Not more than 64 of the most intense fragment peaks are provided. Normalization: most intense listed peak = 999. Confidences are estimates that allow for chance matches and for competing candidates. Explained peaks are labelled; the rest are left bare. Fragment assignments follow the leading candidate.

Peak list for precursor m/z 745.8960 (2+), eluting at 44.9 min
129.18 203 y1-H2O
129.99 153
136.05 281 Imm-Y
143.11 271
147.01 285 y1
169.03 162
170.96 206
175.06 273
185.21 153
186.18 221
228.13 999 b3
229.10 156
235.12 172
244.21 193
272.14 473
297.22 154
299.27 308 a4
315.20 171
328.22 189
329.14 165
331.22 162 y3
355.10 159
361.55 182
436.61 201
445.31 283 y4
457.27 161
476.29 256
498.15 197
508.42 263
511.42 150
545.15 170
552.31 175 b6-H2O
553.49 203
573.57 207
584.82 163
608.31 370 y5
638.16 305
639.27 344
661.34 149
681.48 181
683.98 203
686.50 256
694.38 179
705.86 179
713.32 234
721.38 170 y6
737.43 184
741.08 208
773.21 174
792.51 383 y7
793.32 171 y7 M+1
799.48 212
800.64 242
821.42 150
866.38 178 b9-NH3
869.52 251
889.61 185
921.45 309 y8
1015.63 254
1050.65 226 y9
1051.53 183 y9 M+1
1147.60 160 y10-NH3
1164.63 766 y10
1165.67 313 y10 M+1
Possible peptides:
1) GGLVNEEALYNAIK, 0.99
PTMs: none
Mass error: -0.1 ppm
Protein: D-3-phosphoglycerate dehydrogenase (Ccel_1189, B8I0H1)
Measured neutral mass: 1489.777 Da
Order not fixed by the main ion series: G1-L3, A12-I13

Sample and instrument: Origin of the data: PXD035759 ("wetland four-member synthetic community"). Cell pellets lysed in SDS/DTT buffer at 60 °C, TCA/acetone precipitation, filter-aided sample preparation with Trypsin/LysC digestion; 2D-LC-MS/MS, label-free, on an Orbitrap instrument. Conditions of this sample: organism: Ruminiclostridium cellulolyticum + Desulfovibrio vulgaris + Methanospirillum hungatei + Methanosaeta concilii; strain: H10 + Hildenborough + JF-1 + GP6; material: cells (quad-culture cell pellet); medium: modified VM medium with 10 g/L cellulose. Peptides were generated by digestion with trypsin. Mass spectrometer: LTQ Orbitrap Elite. Fragmentation method: HCD. Fragment m/z values are accurate only to about 0.5.